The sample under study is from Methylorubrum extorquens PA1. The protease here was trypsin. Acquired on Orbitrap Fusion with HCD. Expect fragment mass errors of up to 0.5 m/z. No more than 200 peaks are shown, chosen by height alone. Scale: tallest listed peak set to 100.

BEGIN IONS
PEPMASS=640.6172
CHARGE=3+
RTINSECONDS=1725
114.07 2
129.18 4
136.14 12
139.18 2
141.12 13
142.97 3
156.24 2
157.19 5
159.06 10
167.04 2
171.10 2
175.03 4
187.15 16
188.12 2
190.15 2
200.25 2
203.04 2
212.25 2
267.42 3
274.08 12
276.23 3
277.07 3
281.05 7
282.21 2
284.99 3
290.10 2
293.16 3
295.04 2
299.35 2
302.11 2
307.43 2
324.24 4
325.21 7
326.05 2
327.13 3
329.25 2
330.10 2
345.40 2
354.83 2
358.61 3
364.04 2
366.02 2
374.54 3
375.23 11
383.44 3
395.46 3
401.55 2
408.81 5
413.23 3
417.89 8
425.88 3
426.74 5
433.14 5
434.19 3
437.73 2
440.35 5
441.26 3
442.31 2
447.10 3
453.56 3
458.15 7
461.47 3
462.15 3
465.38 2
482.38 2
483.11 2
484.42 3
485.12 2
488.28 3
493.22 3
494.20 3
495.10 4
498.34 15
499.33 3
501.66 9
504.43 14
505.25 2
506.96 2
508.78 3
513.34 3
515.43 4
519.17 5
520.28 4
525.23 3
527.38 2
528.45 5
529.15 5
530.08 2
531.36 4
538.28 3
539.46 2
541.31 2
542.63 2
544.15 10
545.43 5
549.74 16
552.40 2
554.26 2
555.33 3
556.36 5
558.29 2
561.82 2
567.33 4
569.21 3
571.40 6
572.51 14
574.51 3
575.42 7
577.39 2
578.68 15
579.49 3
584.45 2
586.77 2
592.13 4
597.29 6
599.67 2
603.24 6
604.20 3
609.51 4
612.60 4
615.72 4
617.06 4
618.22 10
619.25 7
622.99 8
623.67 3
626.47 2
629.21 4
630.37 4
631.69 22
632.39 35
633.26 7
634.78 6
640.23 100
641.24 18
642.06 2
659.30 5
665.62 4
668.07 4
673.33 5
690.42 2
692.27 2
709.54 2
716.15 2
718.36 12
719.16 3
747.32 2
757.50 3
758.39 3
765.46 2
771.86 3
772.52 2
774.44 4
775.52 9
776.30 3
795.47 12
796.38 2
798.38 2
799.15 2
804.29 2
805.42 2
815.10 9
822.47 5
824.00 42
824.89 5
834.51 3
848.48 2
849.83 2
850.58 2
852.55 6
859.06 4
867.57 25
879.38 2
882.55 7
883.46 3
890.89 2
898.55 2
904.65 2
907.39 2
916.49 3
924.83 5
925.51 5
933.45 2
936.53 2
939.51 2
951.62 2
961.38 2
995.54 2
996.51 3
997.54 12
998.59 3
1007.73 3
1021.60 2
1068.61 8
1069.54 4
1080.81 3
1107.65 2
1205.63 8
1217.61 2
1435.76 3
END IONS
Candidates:
1. ADSPNTEHADSYGAESIR, confident, 99%
Chemical formula: C78H118N24O33
Mass error: +0.2 ppm
Share of listed intensity explained: 35%
Bonds covered: 16 of 17
Source protein: DNA gyrase subunit B (gyrB, A0A2N9ARK0)
Precursor neutral mass: 1918.830 Da
What each peak is:
ion	m/z
y1	175.03
y3	375.23
y4	504.43
y5	575.42
y6	632.39
y7	795.47
y8	882.55
y9	997.54
y10	1068.61
y11	1205.63
y11(2+)	603.24
y12(2+)	668.07
y13	1435.76
y13(2+)	718.36
y14(2+)	775.52
y15(2+)	824.00
y15(3+)	549.74
y16(2+)	867.57
y16(3+)	578.68
y17(2+)	924.83
b2	187.15
b3	274.08
b8	852.55
b8(2+)	426.74
b13(2+)	673.33
y1-H2O	157.19
y15-H2O(2+)	815.10
a2	159.06
prec-H2O(3+)	634.78
immonium Y	136.14
y4 isotope	505.25
y6 isotope	633.26
y7 isotope	796.38
y8 isotope	883.46
y9 isotope	998.59
y10 isotope	1069.54